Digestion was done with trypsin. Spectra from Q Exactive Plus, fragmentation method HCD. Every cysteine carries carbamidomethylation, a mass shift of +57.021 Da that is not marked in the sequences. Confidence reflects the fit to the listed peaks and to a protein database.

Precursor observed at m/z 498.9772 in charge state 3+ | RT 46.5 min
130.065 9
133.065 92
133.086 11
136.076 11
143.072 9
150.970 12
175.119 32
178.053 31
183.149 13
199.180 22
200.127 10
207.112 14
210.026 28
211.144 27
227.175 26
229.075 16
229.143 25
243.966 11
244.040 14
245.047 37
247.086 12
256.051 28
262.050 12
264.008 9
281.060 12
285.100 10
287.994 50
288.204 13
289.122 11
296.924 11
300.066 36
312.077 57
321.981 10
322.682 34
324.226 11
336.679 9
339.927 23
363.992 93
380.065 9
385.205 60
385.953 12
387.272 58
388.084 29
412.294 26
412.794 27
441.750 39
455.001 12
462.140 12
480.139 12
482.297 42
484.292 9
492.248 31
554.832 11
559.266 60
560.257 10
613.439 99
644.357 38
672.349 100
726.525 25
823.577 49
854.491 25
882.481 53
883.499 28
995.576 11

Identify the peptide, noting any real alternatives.
1. LRECLPLILVLR | 0.99

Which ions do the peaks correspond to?
175.12 is y1, 288.20 is y2, 324.23 is internal-LPL, 336.68 is b5^2, 385.21 is b6^2, 387.27 is y3, 412.29 is y7^2, 412.79 is y7^2 isotope, 441.75 is b7^2, 554.83 is b9^2, 559.27 is b4, 613.44 is y5, 644.36 is a5, 672.35 is b5, 726.53 is y6, 823.58 is y7, 854.49 is a7, 882.48 is b7, 995.58 is b8

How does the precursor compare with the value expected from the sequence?
Error -1.2 ppm vs. calculated m/z 498.9778.

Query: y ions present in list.
y1, y2, y3, y5, y6 and y7.

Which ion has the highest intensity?
The peak at m/z 672.349 is the ion b5, which here means the first 5 residues (LRECL), charge 1+.

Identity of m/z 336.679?
m/z 336.679 corresponds to b5^2, i.e. the first 5 residues (LRECL), charge 2+.